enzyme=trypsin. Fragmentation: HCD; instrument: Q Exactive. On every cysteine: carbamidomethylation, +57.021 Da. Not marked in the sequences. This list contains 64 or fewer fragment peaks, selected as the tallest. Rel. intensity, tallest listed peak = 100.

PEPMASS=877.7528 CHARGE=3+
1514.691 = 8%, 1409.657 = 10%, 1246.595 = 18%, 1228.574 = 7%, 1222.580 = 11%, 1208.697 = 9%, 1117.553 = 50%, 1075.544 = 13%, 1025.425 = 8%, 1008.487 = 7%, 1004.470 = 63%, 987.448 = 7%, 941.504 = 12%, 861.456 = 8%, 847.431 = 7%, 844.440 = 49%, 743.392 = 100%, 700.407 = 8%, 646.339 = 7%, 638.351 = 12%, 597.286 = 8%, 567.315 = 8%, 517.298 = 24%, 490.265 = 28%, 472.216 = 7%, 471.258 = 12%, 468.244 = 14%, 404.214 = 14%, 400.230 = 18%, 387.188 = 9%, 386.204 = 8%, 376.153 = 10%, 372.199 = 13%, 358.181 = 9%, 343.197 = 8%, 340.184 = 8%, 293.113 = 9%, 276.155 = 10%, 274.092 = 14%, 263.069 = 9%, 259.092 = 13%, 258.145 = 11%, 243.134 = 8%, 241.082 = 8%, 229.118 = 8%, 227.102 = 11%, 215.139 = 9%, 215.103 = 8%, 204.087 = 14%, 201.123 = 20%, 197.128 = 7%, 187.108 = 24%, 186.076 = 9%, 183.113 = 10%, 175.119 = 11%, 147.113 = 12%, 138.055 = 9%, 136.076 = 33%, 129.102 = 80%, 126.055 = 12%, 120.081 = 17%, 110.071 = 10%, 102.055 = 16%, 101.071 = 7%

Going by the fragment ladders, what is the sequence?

Taking the precursor at m/z 877.7528 with its charge of 3+, we get a neutral mass of 2630.237 Da.

Reading from the C-terminal end, the y series starts at water plus a proton (19.018):
y1 147.113: +128.095 = K
y2 276.155: +129.042 = E
y3 404.214: +128.059 = Q
y4 517.298: +113.084 = L/I
y5 646.339: +129.041 = E
y6 743.392: +97.053 = P
y7 844.440: +101.048 = T
y8 1004.470: +160.030 = C(+57.02)
y9 1117.553: +113.083 = L/I
y10 1246.595: +129.042 = E
y11 1409.657: +163.062 = Y
Remainder from the last y ion to MH+: 1221.59 = an unassigned stretch

b ions: N-terminus first, starting mass one proton (1.007):
b2 215.103: +214.096 = a gap consistent with D + V
b3 343.197: +128.094 = K
b4 490.265: +147.068 = F
b6 700.407: +210.142 = a gap consistent with L/I + P
b7 847.431: +147.024 = M(+15.99)
b9 1075.544: +228.113 = a gap consistent with D + L/I, or E + V, or M + P
b10 1222.580: +147.036 = M(+15.99)
b12 1514.691: +292.111 = a gap consistent with E + Y

That gives (214.096 Da)KF(210.142 Da)M(ox)(228.113 Da)M(ox)YELCTPELQEK; these steps do not settle the rest. L is written for L/I.

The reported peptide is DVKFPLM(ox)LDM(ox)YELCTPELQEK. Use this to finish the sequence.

- DV: calculated 214.095, observed 214.096
- PL: calculated 210.137, observed 210.142
- LD: calculated 228.111, observed 228.113
Its calculated mass is 2630.232 Da, and the precursor gives 2630.237.

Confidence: secure
Peak assignments: imm Q at 101.071 | imm E at 102.055 | imm F at 120.081 | y1-H2O at 129.102 | imm Y at 136.076 | y1 at 147.113 | a2 at 187.108 | int(LD-CO) at 201.123 | b2 at 215.103 | int(EL-CO) at 215.139 | int(PE) at 227.102 | int(LD) at 229.118 | int(EL) at 243.134 | y2-H2O at 258.145 | int(DM(ox)) at 263.069 | y2 at 276.155 | int(YE) at 293.113 | int(PEL) at 340.184 | b3 at 343.197 | int(PLM(ox)) at 358.181 | y6 2+ at 372.199 | int(M(ox)LD) at 376.153 | y3-H2O at 386.204 | y3-NH3 at 387.188 | y3 at 404.214 | int(PELQ) at 468.244 | b4 at 490.265 | y4 at 517.298 | int(PELQE) at 597.286 | y5 at 646.339 | b6 at 700.407 | y6 at 743.392 | y7 at 844.440 | b7 at 847.431 | y8-NH3 at 987.448 | y8 at 1004.470 | b9 at 1075.544 | y9 at 1117.553 | b10 at 1222.580 | y10 at 1246.595 | y11 at 1409.657 | b12 at 1514.691